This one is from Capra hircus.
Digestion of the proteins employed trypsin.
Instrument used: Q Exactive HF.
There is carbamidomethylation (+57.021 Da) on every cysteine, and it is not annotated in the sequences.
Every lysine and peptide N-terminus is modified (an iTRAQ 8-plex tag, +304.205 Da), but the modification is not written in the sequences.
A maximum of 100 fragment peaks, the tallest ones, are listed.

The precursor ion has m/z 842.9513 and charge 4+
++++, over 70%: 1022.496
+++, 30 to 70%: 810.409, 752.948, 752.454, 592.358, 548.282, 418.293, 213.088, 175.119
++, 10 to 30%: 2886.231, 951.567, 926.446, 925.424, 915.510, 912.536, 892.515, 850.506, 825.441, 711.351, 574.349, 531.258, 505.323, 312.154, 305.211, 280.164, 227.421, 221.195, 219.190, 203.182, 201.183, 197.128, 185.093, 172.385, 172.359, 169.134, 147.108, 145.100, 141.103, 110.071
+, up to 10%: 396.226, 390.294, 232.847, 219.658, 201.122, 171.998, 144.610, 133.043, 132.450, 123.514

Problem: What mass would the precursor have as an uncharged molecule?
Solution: That works out to 3367.776 Da: (m/z − 1.00728) × 4.

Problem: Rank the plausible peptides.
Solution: LSSPPEVGKPVTVTCSVPDVYPFER - 99%

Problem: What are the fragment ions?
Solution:
- 175.119: y1
- 548.282: y4
- 711.351: y5
- 810.409: y6
- 925.424: y7
- 1022.496: y8
- 418.293: b1
- 505.323: b2
- 592.358: b3
- 915.510: b6
- 752.454: b9^2
- 850.506: b11^2
- 531.258: y4-17
- 574.349: b3-18
- 892.515: b12-17^2
- 390.294: a1
- 169.134: int(PV-28)
- 185.093: int(SP)
- 197.128: int(PV)
- 201.122: int(VT)
- 213.088: int(PD)
- 312.154: int(VPD)
- 133.043: Imm-C(cam)
- 305.211: intact tag

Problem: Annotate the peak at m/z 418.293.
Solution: The annotation at m/z 418.293 is b1, which stands for the first residue (L), charge 1+.

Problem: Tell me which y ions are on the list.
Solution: y1, y4, y5, y6, y7 and y8.

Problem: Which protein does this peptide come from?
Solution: Vascular cell adhesion protein 1 (LOC102175177, A0A452E1G6), residues 124 to 148 (other genes whose proteins hold it: 3).